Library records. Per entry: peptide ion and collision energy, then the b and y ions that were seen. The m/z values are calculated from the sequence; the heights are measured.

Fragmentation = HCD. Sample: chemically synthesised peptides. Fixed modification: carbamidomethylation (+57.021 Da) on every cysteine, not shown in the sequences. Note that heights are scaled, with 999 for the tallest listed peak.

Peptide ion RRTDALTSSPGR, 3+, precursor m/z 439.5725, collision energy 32
157.108, int 28 "b2^2"
165.100, int 21 "y3^2"
175.119, int 123 "y1"
207.632, int 14 "b3^2"
208.616, int 5 "y4^2"
232.140, int 14 "y2"
265.146, int 999 "b4^2"
300.664, int 88 "b5^2"
313.210, int 11 "b2"
329.193, int 152 "y3"
357.206, int 57 "b6^2"
407.730, int 43 "b7^2"
416.225, int 132 "y4"
451.246, int 57 "b8^2"
494.762, int 120 "b9^2"
503.257, int 302 "y5"
529.284, int 24 "b4"
543.289, int 9 "b10^2"
571.799, int 69 "b11^2"
580.805, int 67 "y11^2"
600.321, int 14 "b5"
604.305, int 307 "y6"
713.405, int 7 "b6"
717.389, int 74 "y7"
788.426, int 344 "y8"
903.453, int 14 "y9"
1004.501, int 13 "y10"

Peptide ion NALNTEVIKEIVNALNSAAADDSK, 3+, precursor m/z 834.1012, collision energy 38
147.113, int 186 "y1"
186.087, int 999 "b2"
234.145, int 513 "y2"
299.171, int 761 "b3"
349.172, int 309 "y3"
413.214, int 110 "b4"
464.199, int 375 "y4"
514.262, int 45 "b5"
535.236, int 539 "y5"
556.801, int 97 "b10^2"
606.273, int 597 "y6"
677.310, int 422 "y7"
742.373, int 120 "b7"
764.342, int 470 "y8"
855.457, int 73 "b8"
878.385, int 739 "y9"
991.469, int 315 "y10"
1062.506, int 161 "y11"
1112.595, int 287 "b10"
1176.549, int 268 "y12"
1275.618, int 147 "y13"

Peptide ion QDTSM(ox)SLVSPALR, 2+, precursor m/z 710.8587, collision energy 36
175.119, int 422 "y1"
244.093, int 209 "b2"
288.203, int 47 "y2"
345.140, int 107 "b3"
359.240, int 38 "y3"
432.173, int 14 "b4"
456.293, int 536 "y4"
543.325, int 999 "y5"
642.393, int 956 "y6"
755.477, int 426 "y7"
842.509, int 899 "y8"
989.545, int 100 "y9"
1076.577, int 70 "y10"
1177.625, int 51 "y11"
1292.651, int 13 "y12"

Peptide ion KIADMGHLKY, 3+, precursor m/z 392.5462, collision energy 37
182.081, int 999 "y1"
242.186, int 685 "b2"
280.663, int 204 "y4^2"
309.174, int 313 "y5^2"
310.176, int 971 "y2"
313.223, int 82 "b3"
374.694, int 147 "y6^2"
377.189, int 79 "b7^2"
423.260, int 365 "y3"
428.250, int 422 "b4"
432.208, int 96 "y7^2"
467.726, int 48 "y8^2"
559.291, int 33 "b5"
560.319, int 287 "y4"
616.312, int 112 "b6"
617.341, int 474 "y5"
748.381, int 299 "y6"
753.371, int 304 "b7"
863.408, int 285 "y7"
866.455, int 28 "b8"
934.445, int 325 "y8"

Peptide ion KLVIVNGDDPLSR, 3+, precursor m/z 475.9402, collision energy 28
175.119, int 53 "y1"
236.648, int 539 "y4^2"
242.186, int 37 "b2"
262.151, int 164 "y2"
277.207, int 11 "b5^2"
294.161, int 84 "y5^2"
341.255, int 159 "b3"
375.235, int 235 "y3"
437.207, int 22 "y8^2"
454.339, int 436 "b4"
472.288, int 999 "y4"
553.407, int 298 "b5"
587.315, int 266 "y5"
626.351, int 8 "b12^2"
667.450, int 43 "b6"
702.342, int 79 "y6"
724.472, int 30 "b7"
759.363, int 184 "y7"
839.499, int 51 "b8"
873.406, int 109 "y8"
954.525, int 100 "b9"

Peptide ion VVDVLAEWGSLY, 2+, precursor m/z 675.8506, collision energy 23
182.081, int 935 "y1"
199.144, int 174 "b2"
295.165, int 422 "y2"
314.171, int 291 "b3"
382.197, int 55 "y3"
413.239, int 395 "b4"
439.219, int 160 "y4"
526.324, int 328 "b5"
597.361, int 428 "b6"
625.298, int 999 "y5"
726.403, int 617 "b7"
754.341, int 356 "y6"
825.378, int 250 "y7"
912.483, int 290 "b8"
938.462, int 158 "y8"
969.504, int 193 "b9"
1056.536, int 423 "b10"
1169.620, int 131 "b11"

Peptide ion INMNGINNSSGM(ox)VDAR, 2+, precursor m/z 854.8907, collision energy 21
175.119, int 128 "y1"
228.134, int 169 "b2"
246.156, int 270 "y2"
361.183, int 163 "y3"
473.218, int 143 "b4"
643.323, int 216 "b6"
664.308, int 206 "y6"
675.807, int 132 "y13^2"
741.327, int 903 "y14^2"
751.340, int 161 "y7"
757.366, int 176 "b7"
798.349, int 189 "y15^2"
838.372, int 288 "y8"
871.409, int 158 "b8"
952.415, int 230 "y9"
1066.458, int 999 "y10"
1236.564, int 241 "y12"
1350.607, int 235 "y13"
1463.625, int 230 "b14"

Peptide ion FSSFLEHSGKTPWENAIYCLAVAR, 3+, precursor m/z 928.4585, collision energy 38
175.119, int 483 "y1"
235.108, int 320 "b2"
246.156, int 112 "y2"
322.140, int 158 "b3"
345.224, int 108 "y3"
416.262, int 220 "y4"
529.346, int 185 "y5"
689.376, int 415 "y6"
711.335, int 44 "b6"
848.394, int 124 "b7"
852.440, int 999 "y7"
935.426, int 107 "b8"
965.524, int 586 "y8"
992.447, int 106 "b9"
1036.561, int 263 "y9"
1120.542, int 71 "b10"
1150.604, int 423 "y10"
1279.646, int 290 "y11"
1465.726, int 92 "y12"
1562.778, int 250 "y13"

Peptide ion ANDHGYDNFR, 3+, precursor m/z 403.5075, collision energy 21
161.597, int 5 "y2^2"
175.119, int 39 "y1"
186.087, int 59 "b2"
218.619, int 12 "y3^2"
219.590, int 7 "b4^2"
248.101, int 3 "b5^2"
276.132, int 17 "y4^2"
301.114, int 1 "b3"
322.187, int 148 "y2"
329.633, int 4 "b6^2"
357.664, int 5 "y5^2"
387.146, int 40 "b7^2"
436.230, int 184 "y3"
438.173, int 7 "b4"
444.168, int 8 "b8^2"
454.704, int 154 "y7^2"
495.195, int 40 "b5"
512.218, int 420 "y8^2"
517.702, int 16 "b9^2"
551.257, int 151 "y4"
569.239, int 999 "y9^2"
658.258, int 21 "b6"
714.321, int 19 "y5"
771.342, int 96 "y6"
773.285, int 18 "b7"
887.328, int 3 "b8"
908.401, int 5 "y7"

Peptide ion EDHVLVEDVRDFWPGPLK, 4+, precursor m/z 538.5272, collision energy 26
147.113, int 91 "y1"
179.128, int 8 "y3^2"
245.077, int 16 "b2"
256.166, int 444 "y5^2"
260.197, int 29 "y2"
297.648, int 20 "b5^2"
347.182, int 11 "b6^2"
349.205, int 10 "y6^2"
357.250, int 102 "y3"
382.136, int 52 "b3"
414.271, int 199 "y4"
481.204, int 135 "b4"
511.324, int 999 "y5"
547.595, int 18 "b13^3"
558.303, int 18 "y9^2"
594.288, int 263 "b5"
607.838, int 143 "y10^2"
654.315, int 135 "b11^2"
665.351, int 251 "y11^2"
674.686, int 13 "y17^3"
693.357, int 400 "b6"
727.849, int 413 "b12^2"
729.872, int 312 "y12^2"
779.407, int 93 "y13^2"
820.889, int 60 "b13^2"
822.399, int 35 "b7"
937.426, int 45 "b8"

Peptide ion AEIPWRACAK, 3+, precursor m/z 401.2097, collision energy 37
147.113, int 257 "y1"
201.087, int 528 "b2"
218.150, int 122 "y2"
303.163, int 8 "y5^2"
378.181, int 70 "y3"
396.203, int 83 "y6^2"
444.729, int 999 "y7^2"
449.218, int 99 "y4"
501.271, int 21 "y8^2"
605.319, int 174 "y5"
791.398, int 500 "y6"
888.451, int 448 "y7"
984.472, int 4 "b8"

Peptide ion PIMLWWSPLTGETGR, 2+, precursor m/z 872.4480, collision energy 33
175.119, int 457 "y1"
211.144, int 856 "b2"
342.185, int 860 "b3"
455.269, int 296 "b4"
620.300, int 149 "y6"
830.437, int 732 "y8"
914.459, int 217 "b7"
917.469, int 721 "y9"
1103.548, int 999 "y10"
1289.627, int 780 "y11"
1533.752, int 285 "y13"

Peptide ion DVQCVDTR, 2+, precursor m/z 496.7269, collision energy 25
175.119, int 42 "y1"
215.103, int 466 "b2"
276.167, int 181 "y2"
325.650, int 21 "y5^2"
343.161, int 196 "b3"
389.679, int 732 "y6^2"
391.194, int 376 "y3"
439.213, int 48 "y7^2"
490.262, int 360 "y4"
503.192, int 91 "b4"
602.260, int 20 "b5"
650.293, int 999 "y5"
717.287, int 10 "b6"
778.351, int 831 "y6"
818.335, int 6 "b7"

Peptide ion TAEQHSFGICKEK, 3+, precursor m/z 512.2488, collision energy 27
147.113, int 46 "y1"
173.092, int 309 "b2"
276.155, int 18 "y2"
282.644, int 26 "y4^2"
284.130, int 17 "b5^2"
302.135, int 30 "b3"
367.697, int 31 "y6^2"
441.231, int 25 "y7^2"
484.747, int 96 "y8^2"
553.277, int 174 "y9^2"
564.281, int 129 "y4"
617.306, int 118 "y10^2"
677.365, int 16 "y5"
681.827, int 999 "y11^2"
694.817, int 22 "b12^2"
717.346, int 534 "y12^2"
734.387, int 107 "y6"
858.374, int 49 "b8"
881.455, int 54 "y7"
968.487, int 69 "y8"
1105.546, int 27 "y9"